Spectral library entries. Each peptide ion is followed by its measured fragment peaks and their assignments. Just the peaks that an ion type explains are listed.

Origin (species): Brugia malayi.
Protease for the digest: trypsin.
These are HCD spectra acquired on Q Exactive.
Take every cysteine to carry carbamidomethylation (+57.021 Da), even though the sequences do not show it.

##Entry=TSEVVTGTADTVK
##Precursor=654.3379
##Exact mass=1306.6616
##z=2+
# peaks
102.055 : 42 "imm. E"; 129.102 : 12 "y1-18";
130.086 : 12 "y1-17"; 147.112 : 19 "y1";
159.076 : 10 "int(TG)"; 161.091 : 26 "a2";
171.076 : 80 "b2-18"; 173.091 : 3 "int(TA)";
173.128 : 12 "int(VT-28)"; 183.112 : 20 "int(VT-18)";
189.086 : 45 "b2"; 199.071 : 14 "int(SE-18)";
201.122 : 33 "int(VT)"; 211.107 : 6 "int(EV-18)";
217.081 : 28 "int(SE)"; 229.117 : 16 "int(EV)";
246.180 : 7 "y2"; 270.107 : 9 "int(TAD-18)";
288.117 : 6 "int(TAD)"; 298.138 : 10 "int(SEV-18)";
300.117 : 74 "b3-18"; 316.149 : 7 "int(SEV)";
318.128 : 61 "b3"; 345.139 : 6 "int(GTAD)";
347.228 : 17 "y3"; 389.202 : 14 "a4";
399.186 : 15 "b4-18"; 417.196 : 44 "b4";
462.254 : 12 "y4"; 488.269 : 3 "a5";
498.253 : 6 "b5-18"; 516.264 : 14 "b5";
533.289 : 8 "y5"; 634.336 : 8 "y6";
645.328 : 3 "precursor-18(2+)"; 691.359 : 44 "y7";
774.394 : 7 "y8-18"; 792.406 : 100 "y8";
873.457 : 5 "y9-18"; 891.474 : 82 "y9";
990.545 : 26 "y10"; 1119.584 : 14 "y11"
Estimated probability: 0.99

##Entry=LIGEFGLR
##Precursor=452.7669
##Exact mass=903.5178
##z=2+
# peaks
102.055 : 4 "imm. E"; 112.087 : 2 "imm. R-17";
120.081 : 39 "imm. F"; 143.118 : 8 "int(IG-28)";
158.093 : 12 "y1-17"; 159.077 : 4 "int(GE-28)";
171.113 : 6 "int(IG)"; 175.119 : 17 "y1";
187.072 : 6 "int(GE)"; 199.181 : 65 "a2";
205.097 : 4 "int(FG)"; 209.165 : 14 "b2-18";
227.176 : 12 "b2"; 271.176 : 4 "y2-17";
316.129 : 2 "int(GEF-18)"; 328.198 : 5 "y3-17";
334.140 : 2 "int(GEF)"; 345.224 : 5 "y3";
391.161 : 4 "int(GEFG)"; 475.266 : 5 "y4-17";
492.293 : 23 "y4"; 621.336 : 4 "y5";
660.346 : 2 "y6-18"; 661.330 : 3 "y6-17";
678.357 : 100 "y6"; 791.441 : 13 "y7"
Estimated probability: 0.99